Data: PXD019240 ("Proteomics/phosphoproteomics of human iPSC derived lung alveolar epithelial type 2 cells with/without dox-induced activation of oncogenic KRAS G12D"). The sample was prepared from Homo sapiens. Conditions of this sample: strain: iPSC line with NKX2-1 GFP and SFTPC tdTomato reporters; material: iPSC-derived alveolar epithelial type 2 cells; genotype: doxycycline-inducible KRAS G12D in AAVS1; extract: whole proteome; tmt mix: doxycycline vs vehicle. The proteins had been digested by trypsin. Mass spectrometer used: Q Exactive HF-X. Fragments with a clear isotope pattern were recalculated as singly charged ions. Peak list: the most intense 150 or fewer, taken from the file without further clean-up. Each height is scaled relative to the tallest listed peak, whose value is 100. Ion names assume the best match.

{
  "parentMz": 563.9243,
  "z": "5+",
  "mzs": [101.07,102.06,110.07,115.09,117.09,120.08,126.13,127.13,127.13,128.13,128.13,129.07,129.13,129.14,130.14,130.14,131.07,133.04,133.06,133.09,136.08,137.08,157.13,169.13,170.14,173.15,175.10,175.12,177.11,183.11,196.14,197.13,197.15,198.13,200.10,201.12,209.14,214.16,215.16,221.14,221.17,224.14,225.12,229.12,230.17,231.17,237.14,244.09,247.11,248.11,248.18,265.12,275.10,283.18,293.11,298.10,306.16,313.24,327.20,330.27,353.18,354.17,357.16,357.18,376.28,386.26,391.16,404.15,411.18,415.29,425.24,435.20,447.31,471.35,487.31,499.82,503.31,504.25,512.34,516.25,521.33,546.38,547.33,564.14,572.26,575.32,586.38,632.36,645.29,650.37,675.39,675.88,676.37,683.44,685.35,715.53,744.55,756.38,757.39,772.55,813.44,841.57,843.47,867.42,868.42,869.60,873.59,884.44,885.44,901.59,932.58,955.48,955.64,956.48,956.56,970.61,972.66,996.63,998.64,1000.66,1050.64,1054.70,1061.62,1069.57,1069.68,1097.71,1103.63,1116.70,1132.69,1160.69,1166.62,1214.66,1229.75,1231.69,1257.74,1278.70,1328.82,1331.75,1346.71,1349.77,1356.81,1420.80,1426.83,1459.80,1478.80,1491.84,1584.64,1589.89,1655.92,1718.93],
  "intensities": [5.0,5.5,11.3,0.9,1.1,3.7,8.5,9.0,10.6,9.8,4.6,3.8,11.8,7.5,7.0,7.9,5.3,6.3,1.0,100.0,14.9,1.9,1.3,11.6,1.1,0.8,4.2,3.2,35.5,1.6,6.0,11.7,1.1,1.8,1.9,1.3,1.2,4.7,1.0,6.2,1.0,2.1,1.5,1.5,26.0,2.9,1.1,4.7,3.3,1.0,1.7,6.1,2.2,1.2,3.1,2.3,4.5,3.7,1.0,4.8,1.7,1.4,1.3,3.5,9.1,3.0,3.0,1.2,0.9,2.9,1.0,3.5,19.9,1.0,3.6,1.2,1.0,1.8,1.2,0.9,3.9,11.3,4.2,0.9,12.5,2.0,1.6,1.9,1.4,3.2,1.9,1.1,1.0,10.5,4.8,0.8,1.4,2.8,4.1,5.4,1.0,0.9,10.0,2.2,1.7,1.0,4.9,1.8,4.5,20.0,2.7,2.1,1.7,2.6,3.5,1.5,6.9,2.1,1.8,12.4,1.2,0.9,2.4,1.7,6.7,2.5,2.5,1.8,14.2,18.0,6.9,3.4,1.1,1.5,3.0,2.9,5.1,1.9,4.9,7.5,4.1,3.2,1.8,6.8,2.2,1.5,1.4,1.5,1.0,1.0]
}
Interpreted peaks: y(1)+ +K[+229.1629] 376.28, y(2)+ +A 447.31, y(3)+ +V 546.38, y(4)+ +H 683.44, y(5)+ +C[+57.0215] 843.47, y(6)+ +L 956.56, y(7)+ +F 1103.63, y(8)+ +Q 1231.69, y(9)+ +D 1346.71, y(10)+ +L 1459.80, y(12)+ +PV 1655.92, b(2)+ +GK[+229.1629] 415.29, b(3)+ +K[+229.1629] 772.55, b(4)+ +E 901.59, b(5)+ +V 1000.66, b(6)+ +C[+57.0215] 1160.69, b(7)+ +P 1257.74, b(8)+ +V 1356.81, y(8)-NH3+ 1214.66, a(3)+ 744.55, a(4)+ 873.59, a(5)+ 972.66, a(6)+ 1132.69, a(7)+ 1229.75, a(8)+ 1328.82, internal-VC[+57.0215]P 357.16, internal-LDQ 357.18, internal-DQF 391.16, internal-LC[+57.0215]H 411.18, internal-PVLD 425.24, internal-LDQF 504.25, internal-K[+229.1629]EV 586.38, imm. Q 101.07, imm. E 102.06, imm. H 110.07, imm. F 120.08, imm. C(cam) 133.04, tag ion 230.17, tag reporter 126.13, tag reporter 127.13, tag reporter 127.13, tag reporter 128.13, tag reporter 128.13, tag reporter 129.13, tag reporter 129.14, tag reporter 130.14, tag reporter 130.14, tag ion isotope 231.17
Candidates, best first:
1. GK[+229.1629]K[+229.1629]EVC[+57.0215]PVLDQFLC[+57.0215]HVAK[+229.1629], 0.99
Modifications: a TMT 6/10/11-plex tag on K2, a TMT 6/10/11-plex tag on K3, carbamidomethylation on C6, carbamidomethylation on C14 and a TMT 6/10/11-plex tag on K18; Error: -0.2 ppm; Bond coverage: 16 of 17; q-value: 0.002; Protein match: Serine/threonine-protein phosphatase 4 regulatory subunit 2 (PPP4R2, Q9NY27); Location: 17-34; Protein's organism: Homo sapiens; Measured neutral mass: 2814.585 Da